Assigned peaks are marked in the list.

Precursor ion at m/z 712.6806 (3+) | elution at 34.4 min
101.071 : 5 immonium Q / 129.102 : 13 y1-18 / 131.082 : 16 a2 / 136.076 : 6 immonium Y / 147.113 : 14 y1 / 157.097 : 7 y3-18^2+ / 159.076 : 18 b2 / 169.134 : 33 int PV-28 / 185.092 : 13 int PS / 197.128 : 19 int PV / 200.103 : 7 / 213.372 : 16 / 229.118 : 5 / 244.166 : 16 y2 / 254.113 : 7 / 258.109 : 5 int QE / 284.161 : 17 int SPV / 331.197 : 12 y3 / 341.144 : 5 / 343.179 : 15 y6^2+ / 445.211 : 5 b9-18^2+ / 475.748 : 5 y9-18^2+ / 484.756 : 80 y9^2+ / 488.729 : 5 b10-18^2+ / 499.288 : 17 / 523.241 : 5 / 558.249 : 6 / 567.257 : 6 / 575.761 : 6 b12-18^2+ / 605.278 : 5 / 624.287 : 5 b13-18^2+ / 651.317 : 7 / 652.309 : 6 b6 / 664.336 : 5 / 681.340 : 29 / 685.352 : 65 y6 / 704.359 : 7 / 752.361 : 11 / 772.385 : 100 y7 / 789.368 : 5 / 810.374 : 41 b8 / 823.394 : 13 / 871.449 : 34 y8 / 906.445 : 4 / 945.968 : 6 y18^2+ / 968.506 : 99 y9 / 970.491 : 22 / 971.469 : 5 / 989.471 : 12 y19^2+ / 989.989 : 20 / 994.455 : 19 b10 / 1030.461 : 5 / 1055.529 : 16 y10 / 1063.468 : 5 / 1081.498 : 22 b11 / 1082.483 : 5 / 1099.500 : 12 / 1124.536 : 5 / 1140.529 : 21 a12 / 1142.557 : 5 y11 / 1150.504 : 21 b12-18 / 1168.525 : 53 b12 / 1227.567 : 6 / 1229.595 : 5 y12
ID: ASSSYRGTPSSSPVSPQESPK 99%
Elemental formula: C89H142N26O35 | Monoisotopic mass: 2135.0131 Da | Precursor mass error: +3.2 ppm | Matched intensity: 77% | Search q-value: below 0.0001 | Taxon: Mus musculus | Residues whose order the peaks leave open: A1-S2, S4-R6, G7-T8, P16-E18

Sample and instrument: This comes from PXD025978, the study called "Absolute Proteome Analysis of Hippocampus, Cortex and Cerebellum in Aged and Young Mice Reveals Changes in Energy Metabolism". The specimen is from Mus musculus. Sample details: strain: C57BL/10J; extract: SDS lysate, MED FASP LysC and trypsin digest. Cleavage enzyme: trypsin. Mass spectrometer: Q Exactive HF. Fragmentation method: HCD.